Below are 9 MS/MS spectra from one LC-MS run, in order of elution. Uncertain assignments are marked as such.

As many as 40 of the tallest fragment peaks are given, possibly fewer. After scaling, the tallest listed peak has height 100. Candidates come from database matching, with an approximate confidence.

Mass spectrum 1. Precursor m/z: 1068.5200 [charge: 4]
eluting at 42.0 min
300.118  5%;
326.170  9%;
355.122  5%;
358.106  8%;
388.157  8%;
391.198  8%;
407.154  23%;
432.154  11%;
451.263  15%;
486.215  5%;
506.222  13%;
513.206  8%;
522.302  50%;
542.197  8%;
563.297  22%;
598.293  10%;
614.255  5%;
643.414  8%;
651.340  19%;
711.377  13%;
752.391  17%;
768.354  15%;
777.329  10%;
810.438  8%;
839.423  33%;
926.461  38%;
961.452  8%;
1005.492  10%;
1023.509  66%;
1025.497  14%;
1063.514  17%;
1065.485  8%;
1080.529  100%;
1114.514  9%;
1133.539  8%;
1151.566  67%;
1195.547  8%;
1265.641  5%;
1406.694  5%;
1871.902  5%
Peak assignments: [(388.16, "int SHY"), (391.20, "b3"), (407.15, "int YQD"), (432.15, "int QDMG"), (451.26, "y3"), (486.22, "int LEDQ"), (506.22, "b4"), (522.30, "y4"), (598.29, "int PLSHY"), (651.34, "y5"), (711.38, "int PLSHYL"), (752.39, "y6"), (839.42, "y7"), (926.46, "y8"), (1005.49, "y27+++"), (1023.51, "y9"), (1080.53, "y10"), (1114.51, "b20-NH3++"), (1151.57, "y11"), (1195.55, "b21-H2O++")]
Match: VYQDMGQPLSHYLVSSSHNTYLLEDQLAGPSSTEAYIR at M+1 (0.80)

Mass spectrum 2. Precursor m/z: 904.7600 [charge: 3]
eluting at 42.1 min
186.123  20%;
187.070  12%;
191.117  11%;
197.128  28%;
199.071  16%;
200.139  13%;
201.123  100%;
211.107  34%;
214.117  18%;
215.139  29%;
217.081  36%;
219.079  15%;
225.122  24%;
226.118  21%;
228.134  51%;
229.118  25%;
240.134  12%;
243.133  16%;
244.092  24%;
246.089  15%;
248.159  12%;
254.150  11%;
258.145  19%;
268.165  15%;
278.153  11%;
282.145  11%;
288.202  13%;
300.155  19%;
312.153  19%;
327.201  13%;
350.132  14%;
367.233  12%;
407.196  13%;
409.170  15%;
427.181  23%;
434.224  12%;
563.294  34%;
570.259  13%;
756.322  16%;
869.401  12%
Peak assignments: [(201.12, "a2"), (211.11, "b2-H2O"), (228.13, "int GGI"), (229.12, "b2"), (244.09, "int EGG"), (258.15, "y2-H2O"), (282.15, "int LGE-H2O"), (300.16, "int LGE"), (312.15, "b3-H2O"), (327.20, "int VIN"), (350.13, "int GEY"), (407.20, "y3"), (427.18, "b4-H2O"), (570.26, "y4"), (756.32, "y6"), (869.40, "y7")]
Match: EVTDMNLN(deam)VINEGGIDKLGEYMEK (0.20) or EVTDMNLNVIN(deam)EGGIDKLGEYMEK (0.20) or EVTDMN(deam)LNVINEGGIDKLGEYMEK (0.20)
The doubt is over which residue is modified.

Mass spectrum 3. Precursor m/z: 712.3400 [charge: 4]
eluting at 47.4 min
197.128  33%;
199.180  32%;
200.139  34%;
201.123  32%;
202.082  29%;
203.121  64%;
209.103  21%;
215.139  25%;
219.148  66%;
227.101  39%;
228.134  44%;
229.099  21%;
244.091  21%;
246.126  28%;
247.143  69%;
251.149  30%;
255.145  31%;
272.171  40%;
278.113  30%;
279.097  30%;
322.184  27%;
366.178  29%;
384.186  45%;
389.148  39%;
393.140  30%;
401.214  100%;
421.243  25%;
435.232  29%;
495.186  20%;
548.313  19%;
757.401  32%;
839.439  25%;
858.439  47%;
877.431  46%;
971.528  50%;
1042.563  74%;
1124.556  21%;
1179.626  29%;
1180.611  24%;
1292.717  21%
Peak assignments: [(203.12, "a2"), (278.11, "int GGY"), (322.18, "int LHA"), (366.18, "int DLH"), (384.19, "y3-NH3"), (393.14, "int GGYD"), (401.21, "y3"), (757.40, "y6"), (858.44, "y7"), (971.53, "y8"), (1042.56, "y9"), (1179.63, "y10"), (1292.72, "y11")]
Match: VMGGYDFPGSNSNIDLHALTGWIPER (0.90)

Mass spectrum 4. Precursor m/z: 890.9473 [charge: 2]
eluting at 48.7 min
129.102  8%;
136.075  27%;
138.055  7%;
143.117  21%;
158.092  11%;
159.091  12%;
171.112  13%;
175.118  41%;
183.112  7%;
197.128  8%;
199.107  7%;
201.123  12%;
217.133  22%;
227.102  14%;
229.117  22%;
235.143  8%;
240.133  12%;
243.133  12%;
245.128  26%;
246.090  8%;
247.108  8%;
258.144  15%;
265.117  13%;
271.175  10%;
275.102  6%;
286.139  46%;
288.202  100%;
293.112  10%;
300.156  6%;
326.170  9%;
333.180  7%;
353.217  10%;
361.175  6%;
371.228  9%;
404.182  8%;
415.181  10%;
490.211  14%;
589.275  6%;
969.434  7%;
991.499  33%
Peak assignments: [(136.08, "imm(Y)"), (143.12, "int GI-CO"), (158.09, "y1-NH3"), (171.11, "int GI"), (175.12, "y1"), (197.13, "int VP"), (201.12, "a2"), (217.13, "int PF-CO"), (229.12, "b2"), (243.13, "int IE"), (245.13, "int PF"), (246.09, "int MN"), (258.14, "a3"), (265.12, "int EY-CO"), (271.18, "y2-NH3"), (275.10, "int EY-H2O"), (286.14, "b3"), (288.20, "y2"), (293.11, "int EY"), (300.16, "int GIE"), (415.18, "int N(deam)GIE"), (490.21, "int PFMN"), (589.28, "int PFMNV"), (991.50, "y8")]
Match: IN(deam)GIEYVPFMNVDLR (0.90)

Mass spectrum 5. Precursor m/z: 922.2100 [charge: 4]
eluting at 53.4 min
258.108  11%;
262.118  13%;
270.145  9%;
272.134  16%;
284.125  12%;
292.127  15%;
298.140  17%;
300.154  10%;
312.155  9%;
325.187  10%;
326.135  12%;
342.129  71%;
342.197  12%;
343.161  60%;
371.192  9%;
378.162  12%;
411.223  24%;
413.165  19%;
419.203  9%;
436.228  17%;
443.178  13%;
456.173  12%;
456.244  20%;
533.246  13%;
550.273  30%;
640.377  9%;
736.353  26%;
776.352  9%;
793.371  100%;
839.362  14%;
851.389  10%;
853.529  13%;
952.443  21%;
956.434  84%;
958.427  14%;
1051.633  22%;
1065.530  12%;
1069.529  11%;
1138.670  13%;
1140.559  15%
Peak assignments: [(258.11, "int EGA"), (262.12, "int NF"), (272.13, "y2-NH3"), (300.15, "int LEG"), (326.14, "b3-NH3"), (342.13, "int PED"), (343.16, "b3"), (371.19, "int LEGA"), (413.17, "int PEDA"), (419.20, "y3-NH3"), (436.23, "y3"), (443.18, "int TPED"), (456.24, "b4"), (533.25, "y4-NH3"), (550.27, "y4"), (736.35, "y5"), (776.35, "y6-NH3"), (793.37, "y6"), (956.43, "y7"), (1069.53, "y8"), (1140.56, "y9")]
Match: NLDILEGAITSAADQGAHIIVTPEDAIYGWNFNR at M+1 (0.90)

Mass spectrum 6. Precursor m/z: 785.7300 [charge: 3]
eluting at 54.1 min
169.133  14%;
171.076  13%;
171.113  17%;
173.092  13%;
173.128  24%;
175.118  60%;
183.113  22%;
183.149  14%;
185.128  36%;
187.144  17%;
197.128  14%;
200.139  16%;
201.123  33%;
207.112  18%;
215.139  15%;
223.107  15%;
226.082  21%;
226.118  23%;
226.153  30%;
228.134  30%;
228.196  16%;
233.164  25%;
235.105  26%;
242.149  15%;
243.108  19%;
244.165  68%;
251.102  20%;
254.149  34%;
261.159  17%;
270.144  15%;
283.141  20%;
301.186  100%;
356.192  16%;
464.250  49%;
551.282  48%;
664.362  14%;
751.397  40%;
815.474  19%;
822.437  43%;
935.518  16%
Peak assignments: [(173.13, "int SL-CO"), (183.11, "int SL-H2O"), (185.13, "b2"), (200.14, "int NL-CO"), (201.12, "int SL"), (207.11, "int SF-CO"), (223.11, "int SY-CO"), (226.15, "y2-H2O"), (228.13, "int NL"), (233.16, "int FI-CO"), (235.11, "int SF"), (244.17, "y2"), (251.10, "int SY"), (254.15, "b3-H2O"), (261.16, "int FI"), (301.19, "y3"), (464.25, "y4"), (551.28, "y5"), (664.36, "y6"), (751.40, "y7"), (822.44, "y8"), (935.52, "y9")]
Match: IASFFSNNLDYFIASLSYGPK at M+1 (0.90)

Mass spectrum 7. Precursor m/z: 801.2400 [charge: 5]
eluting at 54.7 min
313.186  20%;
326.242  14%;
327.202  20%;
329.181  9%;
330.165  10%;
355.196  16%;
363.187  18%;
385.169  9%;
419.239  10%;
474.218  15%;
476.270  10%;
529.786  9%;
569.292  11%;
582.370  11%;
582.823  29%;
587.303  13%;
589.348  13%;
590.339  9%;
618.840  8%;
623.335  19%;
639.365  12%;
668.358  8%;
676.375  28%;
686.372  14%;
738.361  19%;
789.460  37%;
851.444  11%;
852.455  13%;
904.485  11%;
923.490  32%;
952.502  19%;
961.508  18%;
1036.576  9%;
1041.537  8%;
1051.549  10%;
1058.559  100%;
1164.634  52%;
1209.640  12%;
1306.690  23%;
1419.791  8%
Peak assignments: [(313.19, "b3"), (329.18, "int SLQ"), (419.24, "y3"), (529.79, "y10++"), (582.37, "b5"), (582.82, "b11++"), (589.35, "y5"), (639.37, "b12++"), (676.38, "y6"), (789.46, "y7"), (904.49, "y8"), (923.49, "b8"), (961.51, "y9"), (1036.58, "b9"), (1041.54, "y10-NH3"), (1058.56, "y10"), (1164.63, "b11"), (1419.79, "b14")]
Match: IAQLRPEDLAGLAALQELDVSNLSLQALPGDLSGLFPR at M+1 (0.85)

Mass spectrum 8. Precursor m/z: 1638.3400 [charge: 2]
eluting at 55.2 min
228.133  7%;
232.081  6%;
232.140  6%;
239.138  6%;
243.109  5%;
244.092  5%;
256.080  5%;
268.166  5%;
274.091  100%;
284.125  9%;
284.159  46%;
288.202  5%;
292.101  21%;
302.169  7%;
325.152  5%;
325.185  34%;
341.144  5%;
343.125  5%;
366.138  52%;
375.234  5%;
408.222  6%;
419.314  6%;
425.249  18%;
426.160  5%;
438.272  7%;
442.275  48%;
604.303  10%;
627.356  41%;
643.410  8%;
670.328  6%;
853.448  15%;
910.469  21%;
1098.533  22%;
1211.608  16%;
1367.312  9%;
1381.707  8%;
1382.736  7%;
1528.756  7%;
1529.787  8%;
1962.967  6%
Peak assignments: [(228.13, "int IN"), (232.14, "y2"), (268.17, "int PLG"), (284.13, "int GPE"), (284.16, "b3-H2O"), (302.17, "b3"), (325.19, "int PIN"), (341.14, "int GPEG"), (425.25, "y4-NH3"), (438.27, "int PINL"), (442.28, "y4"), (627.36, "y6"), (670.33, "b7-H2O"), (853.45, "y8"), (910.47, "y9"), (1098.53, "y11"), (1211.61, "y12"), (1381.71, "y14")]
Match: STLITDGSTPINLFNTAFGLLGMGPEGQPLGR at M+1 (0.80) or STLITDGSTPINLFN(deam)TAFGLLGMGPEGQPLGR (0.10)

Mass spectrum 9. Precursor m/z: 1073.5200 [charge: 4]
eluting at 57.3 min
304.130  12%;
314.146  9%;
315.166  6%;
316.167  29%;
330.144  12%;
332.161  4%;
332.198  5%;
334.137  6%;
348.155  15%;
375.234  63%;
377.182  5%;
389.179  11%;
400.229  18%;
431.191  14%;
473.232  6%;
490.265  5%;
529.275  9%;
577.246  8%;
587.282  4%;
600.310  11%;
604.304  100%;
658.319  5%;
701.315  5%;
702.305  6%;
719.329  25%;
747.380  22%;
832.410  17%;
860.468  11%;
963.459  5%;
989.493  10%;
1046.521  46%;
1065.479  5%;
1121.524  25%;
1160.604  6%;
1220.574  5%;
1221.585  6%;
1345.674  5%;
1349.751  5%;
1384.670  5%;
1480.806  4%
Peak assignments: [(330.14, "int PSY-H2O"), (332.20, "int ALF"), (348.16, "int PSY"), (375.23, "y3"), (377.18, "int FQT"), (389.18, "int QPY"), (473.23, "y4-NH3"), (490.27, "y4"), (529.28, "y5-H2O"), (587.28, "y6-NH3"), (604.30, "y6"), (701.32, "y7-H2O"), (702.31, "y7-NH3"), (719.33, "y7"), (832.41, "y8"), (963.46, "y9"), (1121.52, "y11"), (1220.57, "y12"), (1221.59, "y12 isotope")]
Match: (carb)-M(ox)ALFQTPSYTQPYQGSSVTLSTEAFLYVGTMLDGGDLSR (0.60)

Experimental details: Sample from Homo sapiens. Experimental condition: material: urinary exosomes. The digest was prepared with trypsin. Fragmentation by HCD.